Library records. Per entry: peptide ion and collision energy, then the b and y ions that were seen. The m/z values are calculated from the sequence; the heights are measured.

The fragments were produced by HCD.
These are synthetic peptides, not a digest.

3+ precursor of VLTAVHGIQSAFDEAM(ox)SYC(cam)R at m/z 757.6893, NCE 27
175.119 (0.32) = y1
213.160 (0.56) = b2
335.150 (0.32) = y2
366.644 (0.11) = y5^2
385.245 (0.21) = b4
460.272 (0.15) = b9^2
498.213 (0.31) = y3
503.788 (0.18) = b10^2
539.306 (0.17) = b11^2
585.245 (1.00) = y4
597.731 (0.13) = y9^2
621.372 (0.14) = b6
670.354 (0.28) = b13^2
732.280 (0.79) = y5
734.875 (0.13) = b14^2
770.394 (0.22) = b15^2
791.477 (0.22) = b8
803.317 (0.83) = y6
919.536 (0.28) = b9
932.360 (0.42) = y7
1006.568 (0.15) = b10
1029.954 (0.40) = y18^2
1047.387 (0.81) = y8
1077.605 (0.57) = b11
1194.455 (0.55) = y9
1224.674 (0.18) = b12
1339.700 (0.13) = b13

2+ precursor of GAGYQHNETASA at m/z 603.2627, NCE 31
129.066 (0.06) = b2
177.087 (1.00) = y2
186.087 (0.09) = b3
248.124 (0.07) = y3
479.704 (0.14) = b9^2
728.311 (0.08) = b7
857.354 (0.21) = b8
958.401 (0.28) = b9
1029.438 (0.43) = b10

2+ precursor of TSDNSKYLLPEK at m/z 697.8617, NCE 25
147.113 (0.25) = y1
189.087 (0.16) = b2
276.155 (0.06) = y2
304.114 (0.11) = b3
373.208 (1.00) = y3
486.292 (0.19) = y4
489.287 (0.27) = y8^2
546.308 (0.21) = y9^2
603.822 (0.33) = y10^2
647.338 (0.13) = y11^2
762.440 (0.13) = y6
890.535 (0.06) = y7
977.567 (0.73) = y8
1022.515 (0.23) = b9
1091.609 (0.04) = y9
1206.636 (0.05) = y10

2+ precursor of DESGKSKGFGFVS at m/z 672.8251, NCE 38
106.050 (0.06) = y1
205.118 (0.29) = y2
245.077 (1.00) = b2
332.109 (0.10) = b3
389.130 (0.03) = b4
497.235 (0.01) = b10^2
517.225 (0.02) = b5
550.790 (0.01) = y11^2
570.770 (0.02) = b11^2
604.257 (0.06) = b6
732.352 (0.03) = b7
741.393 (0.03) = y7
789.374 (0.03) = b8
828.425 (0.04) = y8
936.442 (0.03) = b9
956.520 (0.01) = y9
993.464 (0.04) = b10
1013.541 (0.03) = y10
1100.573 (0.03) = y11
1140.532 (0.06) = b11

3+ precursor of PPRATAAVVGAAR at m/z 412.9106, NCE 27
175.119 (0.08) = y1
237.145 (0.07) = y5^2
246.156 (0.02) = y2
262.153 (0.02) = b5^2
297.672 (0.05) = b6^2
317.193 (0.08) = y3
333.190 (0.30) = b7^2
374.215 (1.00) = y4
382.724 (0.12) = b8^2
473.283 (0.76) = y5
523.299 (0.02) = b5
570.336 (0.35) = y12^2
572.352 (0.13) = y6
594.336 (0.11) = b6
643.389 (0.04) = y7
665.373 (0.72) = b7
764.441 (0.47) = b8

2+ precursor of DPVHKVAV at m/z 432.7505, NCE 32
118.086 (0.32) = y1
189.123 (0.52) = y2
213.087 (0.50) = b2
277.176 (0.14) = y5^2
312.155 (0.14) = b3
326.711 (0.21) = y6^2
374.211 (0.14) = b7^2
375.237 (1.00) = y7^2
416.287 (0.30) = y4
449.214 (0.15) = b4
553.346 (0.83) = y5
577.309 (0.18) = b5
652.414 (0.25) = y6
676.378 (0.13) = b6

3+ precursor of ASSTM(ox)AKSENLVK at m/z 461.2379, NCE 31
147.113 (0.37) = y1
159.076 (0.35) = b2
246.181 (0.16) = y2
359.265 (0.04) = y3
409.243 (0.02) = y7^2
444.761 (0.04) = y8^2
473.308 (0.09) = y4
518.279 (0.26) = y9^2
568.803 (0.31) = y10^2
602.351 (0.04) = y5
612.319 (1.00) = y11^2
655.835 (0.87) = y12^2
689.383 (0.27) = y6
817.478 (0.17) = y7
888.515 (0.18) = y8
1035.550 (0.05) = y9

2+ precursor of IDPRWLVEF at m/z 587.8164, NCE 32
166.086 (0.59) = y1
229.118 (0.38) = b2
295.129 (0.05) = y2
391.221 (0.10) = b6^2
482.272 (0.04) = b4
668.352 (0.08) = b5
781.436 (1.00) = b6
880.504 (0.23) = b7
946.515 (0.79) = y7
1009.547 (0.10) = b8

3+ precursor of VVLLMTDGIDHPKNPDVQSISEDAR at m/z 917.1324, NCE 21
199.144 (1.00) = b2
246.156 (1.00) = y2
312.228 (1.00) = b3
778.389 (0.50) = y14^2
1097.522 (0.50) = y20^2
1163.042 (1.00) = y21^2

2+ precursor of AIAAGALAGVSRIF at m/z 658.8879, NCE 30
166.086 (0.02) = y1
185.128 (0.59) = b2
256.166 (0.61) = b3
279.170 (0.06) = y2
327.203 (0.12) = b4
384.224 (0.37) = b5
435.271 (0.10) = y3
455.261 (0.48) = b6
522.303 (0.22) = y4
568.345 (0.13) = b7
621.372 (0.10) = y5
639.382 (0.05) = b8
678.393 (0.76) = y6
749.430 (1.00) = y7
862.515 (0.50) = y8
933.552 (0.27) = y9
990.573 (0.64) = y10
1038.605 (0.09) = b12
1061.610 (0.34) = y11
1132.647 (0.46) = y12

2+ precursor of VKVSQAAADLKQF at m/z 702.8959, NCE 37
166.086 (0.36) = y1
228.171 (1.00) = b2
294.145 (0.45) = y2
327.239 (0.72) = b3
422.240 (0.48) = y3
435.738 (0.08) = b9^2
535.324 (0.20) = y4
613.367 (0.16) = b6
620.356 (0.06) = b12^2
650.351 (0.14) = y5
684.404 (0.19) = b7
721.388 (0.09) = y6
755.441 (0.12) = b8
792.425 (0.08) = y7
863.462 (0.08) = y8
870.468 (0.50) = b9
983.552 (0.25) = b10
1078.553 (0.16) = y10
1111.647 (0.12) = b11
1177.621 (0.14) = y11

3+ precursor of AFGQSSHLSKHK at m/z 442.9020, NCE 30
147.113 (0.11) = y1
219.113 (0.16) = b2
284.172 (0.12) = y2
375.224 (0.02) = y6^2
418.741 (0.02) = y7^2
462.257 (0.12) = y8^2
499.299 (0.07) = y4
526.286 (0.02) = y9^2
554.797 (1.00) = y10^2
612.383 (0.05) = y5
628.331 (0.21) = y11^2
749.442 (0.06) = y6
836.474 (0.05) = y7
923.506 (0.11) = y8